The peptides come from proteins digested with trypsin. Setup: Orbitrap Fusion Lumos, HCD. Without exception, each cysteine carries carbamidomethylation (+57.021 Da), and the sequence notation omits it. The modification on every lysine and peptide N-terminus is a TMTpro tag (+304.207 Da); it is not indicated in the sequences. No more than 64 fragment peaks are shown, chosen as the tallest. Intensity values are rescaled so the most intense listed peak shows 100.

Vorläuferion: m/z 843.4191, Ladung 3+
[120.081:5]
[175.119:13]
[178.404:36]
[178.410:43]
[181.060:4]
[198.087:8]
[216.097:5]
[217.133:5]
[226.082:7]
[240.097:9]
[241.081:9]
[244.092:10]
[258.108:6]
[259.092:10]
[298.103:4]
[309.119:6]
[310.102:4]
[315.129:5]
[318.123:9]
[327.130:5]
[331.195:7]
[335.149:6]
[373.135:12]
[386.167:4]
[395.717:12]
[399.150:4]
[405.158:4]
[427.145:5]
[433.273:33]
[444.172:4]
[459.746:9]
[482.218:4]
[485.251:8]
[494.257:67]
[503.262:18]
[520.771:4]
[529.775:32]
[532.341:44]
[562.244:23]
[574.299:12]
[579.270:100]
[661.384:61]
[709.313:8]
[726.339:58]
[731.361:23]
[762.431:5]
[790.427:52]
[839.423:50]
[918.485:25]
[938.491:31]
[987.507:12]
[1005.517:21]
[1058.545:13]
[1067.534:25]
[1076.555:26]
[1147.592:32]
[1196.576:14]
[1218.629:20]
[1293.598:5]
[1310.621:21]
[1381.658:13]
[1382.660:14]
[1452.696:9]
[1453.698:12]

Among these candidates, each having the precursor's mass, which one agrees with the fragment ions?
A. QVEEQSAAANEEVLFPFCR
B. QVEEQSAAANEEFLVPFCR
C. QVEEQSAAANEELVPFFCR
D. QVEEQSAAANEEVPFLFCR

QVEEQSAAANEEVLFPFCR, option A. Matches (b and y ions) = 21 for A, 19 for B, 19 for C and 19 for D.

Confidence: 0.99
Ion assignments: 120.081 = F immonium, 175.119 = y1, 198.087 = internal-QS-18, 216.097 = internal-QS, 226.082 = internal-NE-18, 240.097 = internal-EQ-18, 241.081 = internal-EE-18, 244.092 = internal-NE, 258.108 = internal-EQ, 259.092 = internal-EE, 315.129 = internal-ANE, 318.123 = y2-17, 335.149 = y2, 373.135 = internal-NEE, 386.167 = internal-AANE, 405.158 = internal-PFC, 433.273 = b1, 444.172 = internal-ANEE, 482.218 = y3, 532.341 = b2, 562.244 = y4-17, 579.270 = y4, 661.384 = b3, 709.313 = y5-17, 726.339 = y5, 762.431 = a4, 790.427 = b4, 839.423 = y6, 918.485 = b5, 938.491 = y7, 987.507 = b6-18, 1005.517 = b6, 1058.545 = b7-18, 1067.534 = y8, 1076.555 = b7, 1147.592 = b8, 1196.576 = y9, 1218.629 = b9, 1293.598 = y10-17, 1310.621 = y10, 1381.658 = y11, 1382.660 = y11 isotope, 1452.696 = y12, 1453.698 = y12 isotope